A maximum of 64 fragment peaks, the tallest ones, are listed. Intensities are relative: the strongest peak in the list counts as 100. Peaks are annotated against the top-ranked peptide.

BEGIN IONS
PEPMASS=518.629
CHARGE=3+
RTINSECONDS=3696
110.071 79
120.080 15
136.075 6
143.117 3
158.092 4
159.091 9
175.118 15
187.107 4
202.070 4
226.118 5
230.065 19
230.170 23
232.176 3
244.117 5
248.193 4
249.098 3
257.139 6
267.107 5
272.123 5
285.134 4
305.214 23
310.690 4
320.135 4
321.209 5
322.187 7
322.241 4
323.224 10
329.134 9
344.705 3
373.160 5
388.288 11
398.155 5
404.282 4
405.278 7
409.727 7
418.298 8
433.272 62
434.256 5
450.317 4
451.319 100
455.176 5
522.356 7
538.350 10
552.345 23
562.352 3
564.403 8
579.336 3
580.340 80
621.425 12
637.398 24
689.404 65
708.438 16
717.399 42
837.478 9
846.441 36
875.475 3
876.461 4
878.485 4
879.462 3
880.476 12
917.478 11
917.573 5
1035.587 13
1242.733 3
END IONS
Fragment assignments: y1 +K[TMTpro] 451.319, y2 +W 637.398, y3 +A 708.438, y4 +E 837.478, b1 +[TMTpro]-Q 433.272, b2 +F 580.340, b3 +H 717.399, b4 +E 846.441, b5 +A 917.478, y2-NH3^2 310.690, a1 405.278, a2 552.345, a3 689.404, int HE-H2O 249.098, int FH-CO 257.139, int HE 267.107, int FH 285.134, imm(H) 110.071, imm(F) 120.080, imm(W) 159.091, intact tag 305.214
Ranking:
1. [TMTpro]-QFHEAWK[TMTpro] (confidence 0.99)
PTMs: a TMTpro tag on the N-terminus and a TMTpro tag on K7 | Molecular formula: C61[13C]14H110N14[15N]4O17 | Theoretical neutral mass: 1552.8647 Da | Intensity explained: 69% | Bonds covered: 6 of 6 | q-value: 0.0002 | Order not fixed by the main ion series: none

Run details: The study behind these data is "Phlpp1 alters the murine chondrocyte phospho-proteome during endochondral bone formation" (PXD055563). Species sampled: Mus musculus. The sample: material: chondrocytes; extract: total protein (unenriched); fraction: 10. enzyme=trypsin. Source instrument: Orbitrap Fusion Lumos.